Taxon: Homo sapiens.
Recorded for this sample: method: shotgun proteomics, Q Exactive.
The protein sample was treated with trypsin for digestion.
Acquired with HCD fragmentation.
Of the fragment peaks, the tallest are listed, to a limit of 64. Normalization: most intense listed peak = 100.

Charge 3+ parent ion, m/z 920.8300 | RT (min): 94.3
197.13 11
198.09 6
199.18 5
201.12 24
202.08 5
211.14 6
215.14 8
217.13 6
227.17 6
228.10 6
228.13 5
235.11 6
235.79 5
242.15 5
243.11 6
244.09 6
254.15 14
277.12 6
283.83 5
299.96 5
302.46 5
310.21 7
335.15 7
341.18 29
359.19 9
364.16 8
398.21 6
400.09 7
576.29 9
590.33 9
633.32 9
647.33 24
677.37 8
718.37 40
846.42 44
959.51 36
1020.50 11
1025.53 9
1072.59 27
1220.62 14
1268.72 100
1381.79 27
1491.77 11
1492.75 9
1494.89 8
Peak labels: y11 1268.72 | y7 846.42 | y6 718.37 | y8 959.51 | b4-H2O 341.18 | y12 1381.79 | y9 1072.59 | y5 647.33 | b2 201.12 | b3-H2O 254.15 | internal PV 197.13 | b4 359.19 | y4 576.29 | internal PEHLL 590.33 | b14 1492.75 | y13 1494.89 | internal PEH 364.16 | internal LPV 310.21 | y2 335.15 | internal LL 227.17 | internal LP 211.14 | internal LQ 242.15 | internal LL-CO 199.18
Proposed peptide: ISASLQSQ(deam)SPEHLLPVLIQAAQLC(cam)R, tentative; alternatively ISASLQ(deam)SQSPEHLLPVLIQAAQLC(cam)R, speculative; alternatively ISASLQSQSPEHLLPVLIQAAQLC(cam)R as its M+1 isotope, speculative
From protein: Signal recognition particle subunit SRP72 (SRP72, O76094); Position in protein: 326-350; Protein's organism: Homo sapiens